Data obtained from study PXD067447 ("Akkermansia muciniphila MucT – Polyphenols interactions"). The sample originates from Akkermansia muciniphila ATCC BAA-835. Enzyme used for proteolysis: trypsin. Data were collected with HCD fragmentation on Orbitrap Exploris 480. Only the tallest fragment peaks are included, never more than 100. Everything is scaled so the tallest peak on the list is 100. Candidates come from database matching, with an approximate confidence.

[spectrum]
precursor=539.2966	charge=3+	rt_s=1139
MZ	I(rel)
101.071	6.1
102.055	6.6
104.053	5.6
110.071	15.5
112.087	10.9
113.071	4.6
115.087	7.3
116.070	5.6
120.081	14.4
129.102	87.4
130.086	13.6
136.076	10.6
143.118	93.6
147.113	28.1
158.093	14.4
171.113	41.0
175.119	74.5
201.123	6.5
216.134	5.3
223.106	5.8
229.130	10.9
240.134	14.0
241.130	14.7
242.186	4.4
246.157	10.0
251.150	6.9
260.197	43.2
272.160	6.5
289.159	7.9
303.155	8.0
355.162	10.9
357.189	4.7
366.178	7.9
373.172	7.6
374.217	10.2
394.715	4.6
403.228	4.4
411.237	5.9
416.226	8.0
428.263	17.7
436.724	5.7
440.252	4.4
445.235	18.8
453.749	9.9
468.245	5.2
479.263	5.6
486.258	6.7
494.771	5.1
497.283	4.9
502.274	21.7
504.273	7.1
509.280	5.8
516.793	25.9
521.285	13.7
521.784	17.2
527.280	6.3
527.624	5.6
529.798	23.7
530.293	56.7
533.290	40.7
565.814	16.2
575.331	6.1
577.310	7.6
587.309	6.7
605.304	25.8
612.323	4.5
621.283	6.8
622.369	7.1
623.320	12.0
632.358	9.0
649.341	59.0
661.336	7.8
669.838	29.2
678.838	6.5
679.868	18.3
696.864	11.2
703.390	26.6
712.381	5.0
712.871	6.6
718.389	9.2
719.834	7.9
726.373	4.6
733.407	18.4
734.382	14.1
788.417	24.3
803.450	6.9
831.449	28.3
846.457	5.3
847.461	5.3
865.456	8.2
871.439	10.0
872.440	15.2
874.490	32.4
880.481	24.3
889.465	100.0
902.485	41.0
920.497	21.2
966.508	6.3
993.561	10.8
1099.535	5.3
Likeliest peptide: EKDIHLFTKEDLK - 99%
Precursor mass error: +3.9 ppm
Backbone bonds with an ion: 10 of 12
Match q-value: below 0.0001
Protein match: NADH:flavin oxidoreductase/NADH oxidase (Amuc_1951, B2UNP8)
Residues: 352-364
Taxon: Akkermansia muciniphila
Measured neutral mass: 1614.868 Da
Residues whose order the peaks leave open: E1-K2, E10-D11
Interpreted peaks: 102.055 [a1] | 110.071 [immonium H] | 120.081 [immonium F] | 129.102 [y1-H2O] | 130.086 [y1-NH3] | 147.113 [y1] | 240.134 [b2-H2O] | 242.186 [y2-H2O] | 260.197 [y2] | 303.155 [b5-H2O^2] | 355.162 [b3-H2O] | 366.178 [internal-DIH] | 373.172 [b3] | 468.245 [b4-H2O] | 479.263 [internal-DIHL] | 486.258 [b4] | 497.283 [y8^2] | 504.273 [y4] | 533.290 [parent-H2O^3] | 565.814 [y9^2] | 605.304 [b5-H2O] | 612.323 [b10-H2O^2] | 623.320 [b5] | 632.358 [y5] | 669.838 [b11-H2O^2] | 678.838 [b11^2] | 679.868 [y11^2] | 718.389 [b6-H2O] | 726.373 [b12-H2O^2] | 733.407 [y6] | 865.456 [b7-H2O] | 880.481 [y7] | 966.508 [b8-H2O] | 993.561 [y8]